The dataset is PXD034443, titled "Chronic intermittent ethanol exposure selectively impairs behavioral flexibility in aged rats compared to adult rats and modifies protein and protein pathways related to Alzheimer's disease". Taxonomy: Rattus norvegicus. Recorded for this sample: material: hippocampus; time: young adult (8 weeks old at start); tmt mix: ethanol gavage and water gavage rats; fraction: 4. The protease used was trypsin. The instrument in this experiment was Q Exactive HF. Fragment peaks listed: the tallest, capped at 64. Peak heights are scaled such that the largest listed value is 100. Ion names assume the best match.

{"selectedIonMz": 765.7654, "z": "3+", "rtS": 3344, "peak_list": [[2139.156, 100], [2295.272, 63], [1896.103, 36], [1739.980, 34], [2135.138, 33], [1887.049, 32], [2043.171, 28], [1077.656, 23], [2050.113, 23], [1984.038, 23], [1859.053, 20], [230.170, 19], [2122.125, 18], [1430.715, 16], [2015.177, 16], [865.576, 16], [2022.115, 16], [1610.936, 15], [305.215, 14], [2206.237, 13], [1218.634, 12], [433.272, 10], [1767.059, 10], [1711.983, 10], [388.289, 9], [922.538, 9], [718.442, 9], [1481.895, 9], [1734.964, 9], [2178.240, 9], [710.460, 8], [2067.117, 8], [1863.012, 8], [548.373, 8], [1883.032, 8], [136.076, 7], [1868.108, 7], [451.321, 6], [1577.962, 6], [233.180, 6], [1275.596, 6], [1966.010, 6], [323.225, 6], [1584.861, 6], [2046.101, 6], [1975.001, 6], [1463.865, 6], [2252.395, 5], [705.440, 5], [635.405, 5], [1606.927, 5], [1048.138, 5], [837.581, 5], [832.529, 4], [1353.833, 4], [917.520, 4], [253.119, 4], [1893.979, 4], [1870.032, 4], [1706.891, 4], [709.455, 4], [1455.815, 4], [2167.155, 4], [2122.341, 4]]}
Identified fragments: 136.076 immonium Y; 253.119 y2; 305.215 cleaved tag; 433.272 b1; 837.581 a2; 865.576 b2; 1077.656 b4; 1218.634 y7; 1430.715 y9; 1767.059 b7; 1863.012 y10; 1868.108 a8; 1896.103 b8; 2015.177 a9; 2043.171 b9; 2178.240 a10; 2206.237 b10; 2295.272 precursor
Best hit: (tmtpro)-QK(tmtpro)PDK(tmtpro)QEEFYA, 99%
Mods: a TMTpro tag on the N-terminus, a TMTpro tag on K2 and a TMTpro tag on K5
Formula: C86[13C]21H166N18[15N]6O30
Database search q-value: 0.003
Taxon: Rattus norvegicus
Observed mass: 2294.274 Da